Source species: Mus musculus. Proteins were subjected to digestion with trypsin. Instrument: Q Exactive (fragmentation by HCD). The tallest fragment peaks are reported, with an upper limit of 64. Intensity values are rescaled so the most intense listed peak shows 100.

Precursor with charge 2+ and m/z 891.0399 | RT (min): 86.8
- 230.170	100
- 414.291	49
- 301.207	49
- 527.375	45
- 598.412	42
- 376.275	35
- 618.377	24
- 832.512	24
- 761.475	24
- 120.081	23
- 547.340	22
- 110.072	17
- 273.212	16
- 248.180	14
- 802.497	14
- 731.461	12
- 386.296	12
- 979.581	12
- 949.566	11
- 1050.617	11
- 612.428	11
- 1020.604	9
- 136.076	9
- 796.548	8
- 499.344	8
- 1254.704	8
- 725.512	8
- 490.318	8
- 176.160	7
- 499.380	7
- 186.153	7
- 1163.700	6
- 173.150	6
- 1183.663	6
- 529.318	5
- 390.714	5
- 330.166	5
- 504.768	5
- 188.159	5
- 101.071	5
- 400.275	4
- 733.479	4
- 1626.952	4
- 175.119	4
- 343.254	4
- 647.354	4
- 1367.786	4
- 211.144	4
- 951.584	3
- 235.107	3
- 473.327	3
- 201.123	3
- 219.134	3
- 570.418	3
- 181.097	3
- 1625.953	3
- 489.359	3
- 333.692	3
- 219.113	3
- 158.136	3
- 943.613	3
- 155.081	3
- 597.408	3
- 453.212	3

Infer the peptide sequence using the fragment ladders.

The precursor has m/z 891.0399 and charge 2+, which gives a neutral mass of 1780.065 Da.

The y ladder begins at 19.018 (water plus a proton) and is read from the C-terminus:
y1 376.275: +357.257 = K(+229.16)
y2 490.318: +114.043 = N
y3 547.340: +57.022 = G
y4 618.377: +71.037 = A
y5 731.461: +113.084 = L/I
y6 802.497: +71.036 = A
y7 949.566: +147.069 = F
y8 1020.604: +71.038 = A
y9 1183.663: +163.059 = Y
y10 1254.704: +71.041 = A
y11 1367.786: +113.082 = L/I
Delta (MH+ - last y): 413.29 = a gap that fits A + L/I, after taking off the terminal +229.16 (order open)

b series, reading in from the N-terminus, initial value a proton (1.007):
b1 301.207: +300.200 = A with the terminal +229.16
b2 414.291: +113.084 = L/I
b3 527.375: +113.084 = L/I
b4 598.412: +71.037 = A
b5 761.475: +163.063 = Y
b6 832.512: +71.037 = A
b7 979.581: +147.069 = F
b8 1050.617: +71.036 = A
b9 1163.700: +113.083 = L/I

The spectrum is assigned to (+229.16)-ALLAYAFALAGNK(+229.16), calculated mass 1780.065 Da. Caveat: nothing in these steps tells L from I.

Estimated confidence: 99%
Peak labels:
- 120.08: imm(F)
- 136.08: imm(Y)
- 219.11: int(AF)
- 230.17: cleaved tag
- 235.11: int(AY)
- 273.21: a1
- 301.21: b1
- 376.28: y1
- 386.30: a2
- 414.29: b2
- 453.21: int(AYAF)
- 490.32: y2
- 499.38: a3
- 527.38: b3
- 547.34: y3
- 570.42: a4
- 598.41: b4
- 618.38: y4
- 731.46: y5
- 733.48: a5
- 761.48: b5
- 802.50: y6
- 832.51: b6
- 949.57: y7
- 951.58: a7
- 979.58: b7
- 1020.60: y8
- 1050.62: b8
- 1163.70: b9
- 1183.66: y9
- 1254.70: y10
- 1367.79: y11